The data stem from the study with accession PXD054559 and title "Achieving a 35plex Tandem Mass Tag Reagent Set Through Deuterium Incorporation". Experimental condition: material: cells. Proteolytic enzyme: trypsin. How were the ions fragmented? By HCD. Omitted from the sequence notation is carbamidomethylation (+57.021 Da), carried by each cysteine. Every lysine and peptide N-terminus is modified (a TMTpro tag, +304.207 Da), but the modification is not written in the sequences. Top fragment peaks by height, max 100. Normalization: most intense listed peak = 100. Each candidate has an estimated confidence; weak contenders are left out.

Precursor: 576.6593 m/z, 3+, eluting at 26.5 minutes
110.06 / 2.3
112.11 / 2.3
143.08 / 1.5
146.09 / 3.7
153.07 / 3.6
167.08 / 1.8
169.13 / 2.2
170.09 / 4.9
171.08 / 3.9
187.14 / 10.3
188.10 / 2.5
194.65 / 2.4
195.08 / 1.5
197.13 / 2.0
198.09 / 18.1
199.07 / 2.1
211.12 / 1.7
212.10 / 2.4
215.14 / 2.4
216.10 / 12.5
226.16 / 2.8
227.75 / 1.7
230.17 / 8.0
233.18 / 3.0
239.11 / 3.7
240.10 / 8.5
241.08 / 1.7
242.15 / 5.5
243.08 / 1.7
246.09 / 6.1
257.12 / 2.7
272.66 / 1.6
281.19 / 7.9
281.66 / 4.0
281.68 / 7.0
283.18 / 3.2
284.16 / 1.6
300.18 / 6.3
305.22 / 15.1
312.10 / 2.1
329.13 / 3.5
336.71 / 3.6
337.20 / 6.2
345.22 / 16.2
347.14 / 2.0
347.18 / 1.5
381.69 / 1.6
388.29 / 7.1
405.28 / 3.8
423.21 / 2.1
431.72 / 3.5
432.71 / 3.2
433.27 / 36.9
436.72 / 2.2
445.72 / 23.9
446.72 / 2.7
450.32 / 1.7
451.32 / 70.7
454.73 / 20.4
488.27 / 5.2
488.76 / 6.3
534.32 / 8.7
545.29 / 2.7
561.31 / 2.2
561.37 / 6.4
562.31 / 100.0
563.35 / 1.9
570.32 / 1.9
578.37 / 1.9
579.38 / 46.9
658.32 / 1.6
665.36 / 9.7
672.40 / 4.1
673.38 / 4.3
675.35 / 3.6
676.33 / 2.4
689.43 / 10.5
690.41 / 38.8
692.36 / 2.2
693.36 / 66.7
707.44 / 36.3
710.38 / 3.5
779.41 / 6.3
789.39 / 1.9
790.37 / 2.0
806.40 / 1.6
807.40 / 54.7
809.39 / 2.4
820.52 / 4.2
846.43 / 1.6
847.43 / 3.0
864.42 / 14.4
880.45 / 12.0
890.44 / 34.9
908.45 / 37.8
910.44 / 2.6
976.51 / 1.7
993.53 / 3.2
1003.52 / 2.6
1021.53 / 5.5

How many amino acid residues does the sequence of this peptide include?
Residues: 9.

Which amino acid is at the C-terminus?
Lysine, symbol K.

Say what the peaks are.
- b2, 562.31
- y1, 451.32
- b3, 693.36
- b4, 807.40
- y2, 579.38
- y3-NH3, 690.41
- b5, 908.45
- b1, 433.27
- y3, 707.44
- b5-H2O, 890.44
- internal-NT-H2O, 198.09
- intact tag, 305.22
- internal-NT, 216.10
- a5, 880.45
- y3-H2O, 689.43
- internal-TL-CO, 187.14
- a3, 665.36
- a2, 534.32
- y2-NH3 2+, 281.68
- y2-H2O, 561.37
- a4, 779.41
- internal-MN, 246.09
- b6, 1021.53
- internal-LQ, 242.15
- y4, 820.52
- a1, 405.28
- b3-H2O, 675.35
- internal-MNT-H2O, 329.13
- a6, 993.53
- y1 2+, 226.16
- internal-QQ, 257.12
- b2-NH3, 545.29
- b6-H2O, 1003.52
- internal-NT-CO, 188.10
- internal-TL, 215.14
- b3-NH3, 676.33
- b4-NH3, 790.37
- internal-MNT, 347.14
- internal-TL-H2O, 197.13
- b4-H2O, 789.39

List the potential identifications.
QEMNTLQQK
Match confidence: almost certain, 99%

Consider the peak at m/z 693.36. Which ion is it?
m/z 693.36 is b3: the first 3 residues (QEM), charge 1+.